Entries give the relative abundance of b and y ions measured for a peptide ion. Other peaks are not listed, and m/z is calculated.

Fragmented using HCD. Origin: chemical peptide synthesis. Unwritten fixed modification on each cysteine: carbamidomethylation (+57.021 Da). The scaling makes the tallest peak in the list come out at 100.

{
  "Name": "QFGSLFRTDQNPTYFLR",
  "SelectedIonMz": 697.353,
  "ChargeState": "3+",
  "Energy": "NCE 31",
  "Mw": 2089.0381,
  "mz": [175.12, 276.13, 288.20, 398.72, 435.27, 598.33, 680.34, 699.38, 779.39, 796.44, 835.94, 836.44, 879.45, 907.96, 910.48, 981.50, 1038.54, 1180.57],
  "intensity": [13, 4, 3, 17, 4, 12, 3, 15, 21, 48, 12, 11, 15, 100, 10, 17, 12, 3],
  "ann": ["y1", "b2", "y2", "y6^2", "y3", "y4", "b6", "y5", "y12^2", "y6", "y13^2", "b7", "y14^2", "y15^2", "y7", "y16^2", "y8", "b10"]
}

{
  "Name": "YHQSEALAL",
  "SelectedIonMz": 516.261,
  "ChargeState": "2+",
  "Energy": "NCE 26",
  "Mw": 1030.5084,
  "mz": [132.10, 203.14, 301.13, 316.22, 358.65, 415.20, 429.19, 450.71, 516.22, 516.30, 645.26, 716.30, 829.38, 900.42],
  "intensity": [48, 64, 5, 2, 7, 17, 6, 10, 1, 13, 8, 80, 100, 54],
  "ann": ["y1", "y2", "b2", "y3", "b6^2", "b7^2", "b3", "b8^2", "b4", "y5", "b5", "b6", "b7", "b8"]
}

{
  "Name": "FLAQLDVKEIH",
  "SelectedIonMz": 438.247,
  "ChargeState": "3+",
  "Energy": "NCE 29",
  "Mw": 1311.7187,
  "mz": [156.08, 261.16, 263.65, 269.16, 313.19, 332.20, 370.70, 398.20, 427.24, 460.26, 491.27, 526.30, 526.79, 583.33, 625.37, 740.39, 853.48, 981.54],
  "intensity": [53, 24, 3, 21, 42, 2, 5, 14, 24, 3, 20, 22, 100, 26, 18, 34, 45, 3],
  "ann": ["y1", "b2", "y4^2", "y2", "y5^2", "b3", "y6^2", "y3", "y7^2", "b4", "y8^2", "y4", "y9^2", "y10^2", "y5", "y6", "y7", "y8"]
}

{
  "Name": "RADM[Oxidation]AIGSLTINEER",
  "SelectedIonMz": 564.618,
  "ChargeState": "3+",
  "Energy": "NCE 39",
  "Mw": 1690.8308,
  "mz": [175.12, 245.61, 281.13, 304.16, 337.67, 343.17, 366.18, 433.20, 490.21, 516.76, 547.25, 561.24, 660.33, 674.33, 675.34, 731.35, 761.38, 818.38, 874.46, 931.47, 961.49, 1018.52, 1032.51],
  "intensity": [38, 22, 6, 38, 4, 41, 4, 12, 53, 2, 65, 100, 51, 20, 5, 21, 81, 26, 11, 6, 7, 35, 3],
  "ann": ["y1", "b4^2", "b5^2", "y2", "b6^2", "b3", "b7^2", "y3", "b4", "b10^2", "y4", "b5", "y5", "b6", "y12^2", "b7", "y6", "b8", "y7", "b9", "y8", "y9", "b10"]
}

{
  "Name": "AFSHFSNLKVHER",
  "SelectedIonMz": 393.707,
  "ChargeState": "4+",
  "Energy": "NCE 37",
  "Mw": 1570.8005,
  "mz": [175.12, 219.11, 221.11, 270.65, 304.16, 334.70, 391.24, 422.89, 441.22, 448.26, 451.91, 491.78, 540.29, 565.31, 633.84, 668.38, 781.47, 895.51, 982.54, 1129.61],
  "intensity": [44, 3, 21, 5, 24, 8, 4, 5, 72, 5, 2, 11, 100, 11, 2, 41, 11, 8, 12, 6],
  "ann": ["y1", "b2", "y3^2", "y4^2", "y2", "y5^2", "y6^2", "y10^3", "y3", "y7^2", "y11^3", "y8^2", "y4", "y9^2", "y10^2", "y5", "y6", "y7", "y8", "y9"]
}

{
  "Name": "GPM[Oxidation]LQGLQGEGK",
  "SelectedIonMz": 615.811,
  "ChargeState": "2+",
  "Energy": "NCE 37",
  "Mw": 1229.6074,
  "mz": [147.11, 155.08, 204.13, 302.12, 333.18, 390.20, 415.20, 518.26, 543.26, 587.30, 600.28, 631.34, 688.36, 713.37, 816.42, 929.51, 1076.54],
  "intensity": [19, 31, 80, 65, 15, 83, 18, 27, 5, 2, 2, 19, 100, 2, 28, 47, 7],
  "ann": ["y1", "b2", "y2", "b3", "y3", "y4", "b4", "y5", "b5", "y11^2", "b6", "y6", "y7", "b7", "y8", "y9", "y10"]
}

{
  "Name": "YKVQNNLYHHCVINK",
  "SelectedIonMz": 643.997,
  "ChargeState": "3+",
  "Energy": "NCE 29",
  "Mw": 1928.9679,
  "mz": [147.11, 261.16, 292.17, 374.24, 385.70, 391.23, 454.23, 535.76, 580.80, 633.34, 649.33, 706.35, 729.34, 747.38, 770.40, 778.88, 819.91, 835.42, 883.96, 892.44, 907.46, 1023.53, 1070.52, 1160.58],
  "intensity": [14, 21, 27, 4, 8, 14, 7, 8, 2, 11, 8, 14, 9, 7, 39, 11, 100, 11, 7, 12, 11, 3, 8, 2],
  "ann": ["y1", "y2", "b2", "y3", "y6^2", "b3", "y7^2", "y8^2", "b9^2", "b5", "y10^2", "y11^2", "b11^2", "b6", "y6", "b12^2", "y13^2", "b13^2", "y14^2", "b14^2", "y7", "b8", "y8", "b9"]
}

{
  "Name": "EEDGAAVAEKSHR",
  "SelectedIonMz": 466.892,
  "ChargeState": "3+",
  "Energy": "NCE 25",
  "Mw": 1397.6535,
  "mz": [175.12, 259.09, 364.20, 399.21, 413.73, 449.25, 484.77, 513.28, 527.30, 570.79, 635.31, 656.35, 727.38],
  "intensity": [2, 5, 10, 2, 10, 26, 19, 12, 2, 100, 3, 1, 3],
  "ann": ["y1", "b2", "y6^2", "y3", "y7^2", "y8^2", "y9^2", "y10^2", "y4", "y11^2", "y12^2", "y5", "y6"]
}

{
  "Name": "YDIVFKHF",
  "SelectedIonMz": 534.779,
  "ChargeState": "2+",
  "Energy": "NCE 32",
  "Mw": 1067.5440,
  "mz": [166.09, 279.10, 303.15, 339.19, 392.18, 395.73, 431.24, 452.24, 453.25, 491.25, 578.31, 638.32, 677.38, 790.46, 905.49],
  "intensity": [12, 74, 100, 4, 21, 15, 19, 2, 11, 3, 49, 2, 55, 26, 24],
  "ann": ["y1", "b2", "y2", "y5^2", "b3", "y6^2", "y3", "b7^2", "y7^2", "b4", "y4", "b5", "y5", "y6", "y7"]
}

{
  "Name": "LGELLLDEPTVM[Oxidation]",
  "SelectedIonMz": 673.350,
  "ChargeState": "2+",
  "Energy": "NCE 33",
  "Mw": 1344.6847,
  "mz": [166.05, 171.11, 265.12, 300.16, 366.17, 413.24, 463.22, 526.32, 592.26, 639.41, 754.43, 820.38, 883.48, 1081.58],
  "intensity": [100, 10, 33, 45, 3, 30, 49, 17, 3, 5, 4, 2, 5, 1],
  "ann": ["y1", "b2", "y2", "b3", "y3", "b4", "y4", "b5", "y5", "b6", "b7", "y7", "b8", "b10"]
}